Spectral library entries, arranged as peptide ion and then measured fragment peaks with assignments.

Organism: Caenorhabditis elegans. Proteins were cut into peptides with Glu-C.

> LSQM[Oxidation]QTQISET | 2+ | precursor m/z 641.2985
311.150	4	?
318.108	5	?
336.122	21	?
408.175	6	?
417.179	10	?
449.213	14	?
455.165	5	?
493.235	6	?
499.726	7	?
502.218	5	?
517.748	5	?
556.267	24	?
569.254	5	?
581.781	7	?
604.270	18	b5
614.785	8	?
632.797	22	p-NH3++
687.314	5	b6-H2O
705.325	23	b6
722.348	9	?
806.395	5	y7
815.377	12	b7-H2O
817.427	10	?
833.387	55	b7
928.449	18	b8-H2O
946.472	63	b8
953.391	6	?
1015.480	33	b9-H2O
1033.497	32	b9
1082.479	4	?
1117.543	20	?
1129.538	8	?
1144.537	24	b10-H2O
1152.545	5	?
1235.573	8	?
1245.561	15	?
1246.623	7	?
1263.583	73	?
1280.609	54	?
1283.544	100	?
Conf.: 0.99

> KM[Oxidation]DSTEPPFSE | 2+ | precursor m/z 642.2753
235.061	5	?
354.630	6	?
452.189	4	?
479.209	4	y4
504.736	7	?
511.225	4	?
520.276	4	?
525.246	10	?
570.252	4	?
576.264	89	y5
579.001	5	?
588.785	4	?
598.348	5	?
599.980	4	?
602.290	4	?
603.192	4	?
607.239	3	?
615.244	3	?
620.779	3	?
633.772	28	p-NH3++
637.294	4	?
644.032	5	?
644.297	13	?
675.275	4	?
690.288	8	b6-H2O
705.313	4	y6
708.288	98	b6
711.285	3	?
753.345	5	?
767.338	3	?
805.333	29	b7
820.410	4	?
922.389	5	?
972.426	4	?
1021.464	7	a9
1049.468	25	b9
1117.529	5	?
1136.481	37	b10
1247.558	4	?
1283.532	100	p
Conf.: 0.99

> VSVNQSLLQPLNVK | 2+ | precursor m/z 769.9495
360.208	3	?
412.177	1	?
417.235	2	?
429.196	2	?
510.259	3	b5-H2O
528.275	1	b5
552.314	2	?
565.339	2	?
570.354	25	y5
597.297	3	b6-H2O
615.305	2	b6
618.843	1	y11-NH3++
626.342	1	?
655.369	1	?
677.390	2	?
681.410	2	?
697.373	2	?
698.421	11	y6
710.376	3	b7-H2O
713.426	2	?
722.898	1	?
724.401	2	?
728.392	3	b7
761.440	14	p-NH3++
761.921	2	?
772.878	1	?
801.418	3	?
811.509	9	y7
824.461	3	b8-NH3
841.487	2	b8
859.518	2	?
924.590	3	y8
951.514	1	b9-H2O
969.532	10	b9
971.554	1	?
1011.625	7	y9
1139.664	2	y10
1253.742	8	y11
1338.766	2	?
1538.890	100	p
Conf.: 0.99